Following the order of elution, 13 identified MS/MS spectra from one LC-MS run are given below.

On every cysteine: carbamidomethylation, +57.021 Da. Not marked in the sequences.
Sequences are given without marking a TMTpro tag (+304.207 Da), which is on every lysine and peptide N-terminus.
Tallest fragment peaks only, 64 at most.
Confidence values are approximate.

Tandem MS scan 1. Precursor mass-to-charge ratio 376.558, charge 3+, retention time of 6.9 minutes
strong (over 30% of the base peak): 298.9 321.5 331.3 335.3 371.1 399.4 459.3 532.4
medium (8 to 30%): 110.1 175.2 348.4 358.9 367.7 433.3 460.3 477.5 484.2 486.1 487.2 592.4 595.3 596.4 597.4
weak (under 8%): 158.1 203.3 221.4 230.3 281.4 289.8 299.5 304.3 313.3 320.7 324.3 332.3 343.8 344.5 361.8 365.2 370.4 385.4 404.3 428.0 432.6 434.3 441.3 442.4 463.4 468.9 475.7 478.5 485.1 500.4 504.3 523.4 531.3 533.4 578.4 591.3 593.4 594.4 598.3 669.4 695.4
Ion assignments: y(1) +R 175.2; y(3) +GV 331.3; y(4) +Q 459.3; y(5) +H 596.4; y(5)^2+ 298.9; y(6) +V 695.4; y(6)^2+ 348.4; b(1) +Q 433.3; b(2) +V 532.4; b(3) +H 669.4; b(3)^2+ 335.3; b(4)^2+ +Q 399.4; b(6)^2+ +GV 477.5; y(3)-18 313.3; a(2) 504.3; immonium H 110.1; b(1) 13C 434.3; y(4) 13C 460.3; b(2) 13C 533.4; y(5) 13C 597.4
Rank 1: QVHQGVR (99%)
Calculated monoisotopic mass: 1126.6532 Da
Bonds covered: 5 of 6
Neutral mass: 1126.652 Da

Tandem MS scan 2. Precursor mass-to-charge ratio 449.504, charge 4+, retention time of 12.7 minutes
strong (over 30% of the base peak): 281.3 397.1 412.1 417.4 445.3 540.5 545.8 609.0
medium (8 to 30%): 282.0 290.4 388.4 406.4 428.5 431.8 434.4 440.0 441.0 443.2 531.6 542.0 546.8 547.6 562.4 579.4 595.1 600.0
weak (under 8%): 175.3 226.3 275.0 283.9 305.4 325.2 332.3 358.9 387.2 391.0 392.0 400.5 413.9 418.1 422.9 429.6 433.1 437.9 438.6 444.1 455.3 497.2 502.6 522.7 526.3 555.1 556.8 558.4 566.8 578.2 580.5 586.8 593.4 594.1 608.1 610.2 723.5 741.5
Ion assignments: y(2) +QK 579.4; y(2)^2+ 290.4; b(4)^2+ 397.1; b(7)^2+ +VTS 540.5; b(8)^2+ +H 609.0; b(8)^3+ 406.4; y(1)-17 434.4; y(2)-17 562.4; b(8)-18^2+ 600.0; parent-18^4+ 445.3; y(2) 13C 580.5
Rank 1: SRDEVTSHQK (95%)
Calculated monoisotopic mass: 1793.9881 Da
Bonds covered: 3 of 9
Neutral mass: 1793.987 Da

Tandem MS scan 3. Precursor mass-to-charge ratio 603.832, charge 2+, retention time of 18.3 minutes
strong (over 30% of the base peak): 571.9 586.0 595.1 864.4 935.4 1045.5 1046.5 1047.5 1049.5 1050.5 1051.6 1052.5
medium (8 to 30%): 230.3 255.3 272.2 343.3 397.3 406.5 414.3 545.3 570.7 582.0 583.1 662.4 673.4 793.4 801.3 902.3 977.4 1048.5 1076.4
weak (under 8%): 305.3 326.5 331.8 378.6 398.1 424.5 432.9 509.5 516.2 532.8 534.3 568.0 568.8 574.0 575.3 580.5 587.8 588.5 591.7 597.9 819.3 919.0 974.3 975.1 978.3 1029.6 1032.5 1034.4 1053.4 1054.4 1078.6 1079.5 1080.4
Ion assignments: y(2) +PR 272.2; y(3) +A 343.3; y(4) +A 414.3; y(5) +M 545.3; y(6) +Q 673.4; y(7) +Q 801.3; b(2) +TQ 534.3; b(3) +Q 662.4; b(4) +M 793.4; b(5) +A 864.4; b(6) +A 935.4; b(7) +P 1032.5; y(4)-17 397.3; b(2)-18 516.2; parent-18^2+ 595.1
Rank 1: TQQMAAPR (99%)
Calculated monoisotopic mass: 1205.6511 Da
Bonds covered: 7 of 7
Neutral mass: 1205.649 Da

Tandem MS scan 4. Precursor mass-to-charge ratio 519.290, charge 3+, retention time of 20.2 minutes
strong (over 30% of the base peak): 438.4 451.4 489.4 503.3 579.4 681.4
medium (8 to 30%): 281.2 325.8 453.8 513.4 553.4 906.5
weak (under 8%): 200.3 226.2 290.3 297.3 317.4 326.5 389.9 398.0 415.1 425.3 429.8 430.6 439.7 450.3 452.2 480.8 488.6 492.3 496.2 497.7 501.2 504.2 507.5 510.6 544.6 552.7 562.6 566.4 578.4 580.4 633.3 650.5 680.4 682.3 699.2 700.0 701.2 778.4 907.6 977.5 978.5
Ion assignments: y(1) +K 451.4; y(1)^2+ 226.2; y(2) +Q 579.4; y(2)^2+ 290.3; y(3) +A 650.5; y(3)^2+ 325.8; y(5)^2+ +PQ 438.4; b(4) 681.4; b(6) +PQ 906.5; b(6)^2+ 453.8; b(7) +A 977.5; b(7)^2+ 489.4; b(8)^2+ +Q 553.4; y(2)-18^2+ 281.2; parent-18^3+ 513.4; y(1) 13C 452.2; y(2) 13C 580.4; b(4) 13C 682.3; b(6) 13C 907.6; b(7) 13C 978.5
Rank 1: SSSDPQAQK (99%)
Calculated monoisotopic mass: 1554.8499 Da
Bonds covered: 4 of 8
Neutral mass: 1554.848 Da

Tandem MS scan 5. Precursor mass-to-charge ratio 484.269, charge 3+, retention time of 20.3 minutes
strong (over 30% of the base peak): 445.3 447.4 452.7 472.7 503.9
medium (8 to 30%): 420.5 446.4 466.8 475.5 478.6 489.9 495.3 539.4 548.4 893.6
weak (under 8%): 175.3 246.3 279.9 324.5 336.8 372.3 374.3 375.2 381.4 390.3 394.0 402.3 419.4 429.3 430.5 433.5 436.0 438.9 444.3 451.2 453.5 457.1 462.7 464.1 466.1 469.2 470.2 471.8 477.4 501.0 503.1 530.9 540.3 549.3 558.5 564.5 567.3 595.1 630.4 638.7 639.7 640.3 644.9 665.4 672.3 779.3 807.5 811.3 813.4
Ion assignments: y(2) +AR 246.3; y(3) +Q 374.3; y(4) +A 445.3; y(5) +I 558.5; y(6)^2+ +N 336.8; y(7)^2+ +N 394.0; b(2) +TA 477.4; b(3) +S 564.5; b(4) +T 665.4; b(6) +NN 893.6; b(6)^2+ 447.4; b(7)^2+ +I 503.9; b(8)^2+ +A 539.4; parent-18^3+ 478.6; y(3) 13C 375.2; y(4) 13C 446.4
Rank 1: TASTNNIAQAR (99%)
Calculated monoisotopic mass: 1449.7860 Da
Bonds covered: 8 of 10
Neutral mass: 1449.785 Da

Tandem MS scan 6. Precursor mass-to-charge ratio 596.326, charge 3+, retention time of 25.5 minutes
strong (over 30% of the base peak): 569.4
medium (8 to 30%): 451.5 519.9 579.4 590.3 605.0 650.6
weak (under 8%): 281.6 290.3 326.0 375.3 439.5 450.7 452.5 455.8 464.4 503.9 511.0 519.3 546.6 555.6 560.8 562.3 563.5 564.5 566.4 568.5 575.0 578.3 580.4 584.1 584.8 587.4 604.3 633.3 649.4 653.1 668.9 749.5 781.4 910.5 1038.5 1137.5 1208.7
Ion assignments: y(1) +K 451.5; y(2) +Q 579.4; y(2)^2+ 290.3; y(3) +A 650.6; y(3)^2+ 326.0; y(4) +V 749.5; y(4)^2+ 375.3; b(2) +NM(+15.99) 566.4; b(4) +SQ 781.4; b(5) +E 910.5; b(5)^2+ 455.8; b(6) +Q 1038.5; b(6)^2+ 519.9; b(7) +V 1137.5; b(7)^2+ 569.4; b(8) +A 1208.7; b(8)^2+ 605.0; b(9)^2+ +Q 668.9; y(2)-17 562.3; y(3)-17 633.3; parent-18^3+ 590.3; y(1) 13C 452.5; y(2)-17 13C 563.5; y(2) 13C 580.4
Rank 1: NM(+15.99)SQEQVAQK (99%)
Calculated monoisotopic mass: 1785.9540 Da
Bonds covered: 7 of 9
Neutral mass: 1785.956 Da

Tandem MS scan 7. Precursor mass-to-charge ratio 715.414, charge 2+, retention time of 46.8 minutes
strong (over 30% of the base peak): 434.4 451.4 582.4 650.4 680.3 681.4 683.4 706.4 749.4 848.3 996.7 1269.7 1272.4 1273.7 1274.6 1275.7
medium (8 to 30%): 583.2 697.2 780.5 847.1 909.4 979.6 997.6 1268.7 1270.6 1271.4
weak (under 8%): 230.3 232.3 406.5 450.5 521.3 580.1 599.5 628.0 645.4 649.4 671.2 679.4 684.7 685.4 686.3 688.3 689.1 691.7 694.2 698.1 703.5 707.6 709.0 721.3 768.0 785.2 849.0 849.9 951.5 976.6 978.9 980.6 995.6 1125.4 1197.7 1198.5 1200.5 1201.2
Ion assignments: y(1) +K 451.4; y(2) +M 582.4; y(3) +V 681.4; y(4) +V 780.5; y(5) +E 909.4; y(6) +S 996.7; b(1) +E 434.4; b(2) +S 521.3; b(3) +E 650.4; b(4) +V 749.4; b(5) +V 848.3; b(6) +M 979.6; a(6) 951.5; parent-18^2+ 706.4; y(2) 13C 583.2; b(6) 13C 980.6; y(6) 13C 997.6
Rank 1: ESEVVMK (99%)
Calculated monoisotopic mass: 1428.8143 Da
Bonds covered: 6 of 6
Neutral mass: 1428.813 Da

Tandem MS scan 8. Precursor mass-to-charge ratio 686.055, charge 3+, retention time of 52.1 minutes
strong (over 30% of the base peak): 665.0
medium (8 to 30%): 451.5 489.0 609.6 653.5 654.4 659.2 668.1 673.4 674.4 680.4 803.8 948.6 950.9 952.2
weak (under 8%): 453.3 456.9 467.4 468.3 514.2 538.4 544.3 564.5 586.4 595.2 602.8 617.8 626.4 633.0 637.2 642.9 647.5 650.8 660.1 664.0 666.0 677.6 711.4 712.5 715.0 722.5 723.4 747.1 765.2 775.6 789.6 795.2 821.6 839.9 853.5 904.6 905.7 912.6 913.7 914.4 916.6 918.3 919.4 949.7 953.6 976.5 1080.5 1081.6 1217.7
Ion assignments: y(1) +K 451.5; y(2) +L 564.5; y(3) +M(+15.99) 711.4; y(5)^2+ +HQ 489.0; y(8)^2+ +NVQ 659.2; b(1) +Y 468.3; b(5) 853.5; b(7) +VQ 1080.5; b(8)^2+ +H 609.6; b(9)^2+ +Q 673.4; b(10)^2+ +M(+15.99) 747.1; b(11)^2+ +L 803.8; y(4)-18 821.6; parent-18^3+ 680.4; y(3) 13C 712.5; b(7) 13C 1081.6
Rank 1: YSALNVQHQM(+15.99)LK (99%)
Calculated monoisotopic mass: 2055.1432 Da
Bonds covered: 8 of 11
Neutral mass: 2055.143 Da

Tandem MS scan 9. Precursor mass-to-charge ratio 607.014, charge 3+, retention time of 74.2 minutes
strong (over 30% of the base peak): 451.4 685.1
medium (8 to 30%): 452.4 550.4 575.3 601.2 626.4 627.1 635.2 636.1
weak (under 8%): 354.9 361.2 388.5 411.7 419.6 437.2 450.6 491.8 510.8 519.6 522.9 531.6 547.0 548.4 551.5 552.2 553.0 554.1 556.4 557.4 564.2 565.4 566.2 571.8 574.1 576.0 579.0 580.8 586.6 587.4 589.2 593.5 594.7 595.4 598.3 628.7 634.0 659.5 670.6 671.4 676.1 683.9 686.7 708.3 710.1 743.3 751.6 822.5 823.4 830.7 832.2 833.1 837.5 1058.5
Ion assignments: y(1) +K 451.4; y(2) +V 550.4; y(4)^2+ +TG 354.9; y(7)^2+ +YCE 580.8; b(3) +LLQ 659.5; b(4) +Y 822.5; b(5)^2+ +C 491.8; b(6)^2+ +E 556.4; b(8)^2+ +TG 635.2; b(9)^2+ +V 685.1; b(8)-18^2+ 626.4; parent-18^3+ 601.2; y(1) 13C 452.4; y(2) 13C 551.5; b(4) 13C 823.4
Rank 1: LLQYCETGVK (99%)
Calculated monoisotopic mass: 1818.0207 Da
Bonds covered: 6 of 9
Neutral mass: 1818.020 Da

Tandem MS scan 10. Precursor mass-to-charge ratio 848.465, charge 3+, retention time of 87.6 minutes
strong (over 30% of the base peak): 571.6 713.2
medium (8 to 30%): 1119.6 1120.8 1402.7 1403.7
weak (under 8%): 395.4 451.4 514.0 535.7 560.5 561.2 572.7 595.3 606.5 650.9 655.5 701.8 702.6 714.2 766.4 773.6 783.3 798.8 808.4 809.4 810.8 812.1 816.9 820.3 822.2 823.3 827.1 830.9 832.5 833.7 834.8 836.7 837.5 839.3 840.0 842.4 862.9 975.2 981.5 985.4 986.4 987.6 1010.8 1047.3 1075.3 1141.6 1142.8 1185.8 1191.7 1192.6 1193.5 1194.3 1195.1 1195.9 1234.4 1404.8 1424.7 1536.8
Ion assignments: y(5) 595.3; y(7) +NV 808.4; y(10) +PTL 1119.6; y(10)^2+ 560.5; y(13) +PAD 1402.7; y(13)^2+ 701.8; b(6)^2+ 514.0; b(7) +D 1141.6; b(7)^2+ 571.6; b(9)^2+ +PA 655.5; b(10)^2+ +D 713.2; b(15)^2+ 975.2; b(17)^2+ +AE 1075.3; y(10) 13C 1120.8; b(7) 13C 1142.8; y(13) 13C 1403.7
Rank 1: ERPIILDPADPTLNVAEGYR (90%)
Calculated monoisotopic mass: 2542.3716 Da
Bonds covered: 7 of 19
Neutral mass: 2542.373 Da

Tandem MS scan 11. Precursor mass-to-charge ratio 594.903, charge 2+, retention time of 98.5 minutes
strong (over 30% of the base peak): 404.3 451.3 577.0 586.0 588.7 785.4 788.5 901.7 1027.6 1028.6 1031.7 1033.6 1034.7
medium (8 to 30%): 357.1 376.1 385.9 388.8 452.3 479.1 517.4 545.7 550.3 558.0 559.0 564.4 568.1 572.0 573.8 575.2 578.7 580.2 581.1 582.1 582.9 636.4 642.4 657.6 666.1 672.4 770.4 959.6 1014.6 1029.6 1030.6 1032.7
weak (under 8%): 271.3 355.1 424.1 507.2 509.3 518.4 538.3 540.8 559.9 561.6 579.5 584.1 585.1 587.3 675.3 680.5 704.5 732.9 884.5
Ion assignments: y(6) 672.4; y(7) +L 785.4; b(1) +V 404.3; b(2) +L 517.4; b(4) +AS 675.3; b(5) +L 788.5; b(6) +I 901.7; b(7) +I 1014.6; y(2)-17 271.3; b(5)-18 770.4; a(1) 376.1; parent-18^2+ 586.0; b(2) 13C 518.4
Rank 1: VLASLIIR (99%)
Calculated monoisotopic mass: 1187.7926 Da
Bonds covered: 6 of 7
Neutral mass: 1187.791 Da

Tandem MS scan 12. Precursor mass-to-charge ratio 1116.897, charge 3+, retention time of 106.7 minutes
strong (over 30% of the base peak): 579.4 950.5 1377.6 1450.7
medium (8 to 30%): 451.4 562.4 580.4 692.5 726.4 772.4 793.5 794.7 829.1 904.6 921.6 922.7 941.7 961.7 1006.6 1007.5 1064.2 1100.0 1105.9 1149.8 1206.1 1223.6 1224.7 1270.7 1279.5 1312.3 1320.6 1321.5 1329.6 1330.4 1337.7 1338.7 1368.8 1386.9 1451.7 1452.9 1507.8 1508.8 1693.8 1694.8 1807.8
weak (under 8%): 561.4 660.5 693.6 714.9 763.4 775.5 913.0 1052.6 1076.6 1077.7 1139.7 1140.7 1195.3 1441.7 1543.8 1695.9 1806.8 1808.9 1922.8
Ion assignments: y(1) +K 451.4; y(2) +Q 579.4; y(3) +I 692.5; y(4) +T 793.5; y(5) +Q 921.6; y(6) +M 1052.6; y(7) +S 1139.7; y(16)^2+ 1006.6; b(3) +LLE 660.5; b(4) +D 775.5; b(7) +GED 1076.6; b(8) +F 1223.6; b(9) +N 1337.7; b(10) +L 1450.7; b(11) +G 1507.8; b(13) +DA 1693.8; b(14) +L 1806.8; b(18)^2+ 1105.9; b(22)^2+ 1329.6; y(2)-18 561.4; y(2)-17 562.4; b(15)^2+ or b(6) 961.7; y(2) 13C 580.4; y(3) 13C 693.6; y(4) 13C 794.7; y(5) 13C 922.7; b(7) 13C 1077.7; b(8) 13C 1224.7; b(10) 13C 1451.7
Rank 1: LLEDGEDFNLGDALDSSNSMQTIQK (99%)
Calculated monoisotopic mass: 3347.6688 Da
Bonds covered: 16 of 24
Neutral mass: 3347.669 Da

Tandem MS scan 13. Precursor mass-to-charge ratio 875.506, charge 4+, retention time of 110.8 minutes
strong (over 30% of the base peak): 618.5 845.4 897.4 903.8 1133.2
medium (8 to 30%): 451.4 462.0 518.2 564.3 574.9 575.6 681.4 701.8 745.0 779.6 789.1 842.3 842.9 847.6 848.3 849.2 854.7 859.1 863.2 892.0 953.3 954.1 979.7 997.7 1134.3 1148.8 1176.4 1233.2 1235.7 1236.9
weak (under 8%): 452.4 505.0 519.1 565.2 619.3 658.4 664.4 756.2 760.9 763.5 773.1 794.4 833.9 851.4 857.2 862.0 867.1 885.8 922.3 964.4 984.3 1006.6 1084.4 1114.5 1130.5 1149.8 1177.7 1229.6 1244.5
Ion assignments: y(1) +K 451.4; y(2) +I 564.3; y(11)^2+ 763.5; y(13)^2+ +PA 847.6; y(14)^2+ +V 897.4; y(18)^2+ 1084.4; y(20)^2+ +SP 1176.4; b(3) +TFQ 681.4; b(4) +L 794.4; b(7) +QLL 1148.8; b(8) +S 1235.7; b(8)^2+ 618.5; b(14)^2+ 903.8; b(3)-17 664.4; b(13)-18^2+ 845.4; y(1) 13C 452.4; y(2) 13C 565.2; b(7) 13C 1149.8; b(8) 13C 1236.9
Rank 1: TFQLQLLSPSSSIVPAFNTGTITQVIK (90%)
Calculated monoisotopic mass: 3497.9995 Da
Bonds covered: 10 of 26
Neutral mass: 3497.995 Da

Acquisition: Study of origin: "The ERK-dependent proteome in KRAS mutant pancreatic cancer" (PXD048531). The sample material stems from Homo sapiens. Proteolytic enzyme: trypsin. The instrument in this experiment was Orbitrap Fusion Lumos; ions were fragmented by CID. The fragment scans are low resolution (about ±0.5 m/z).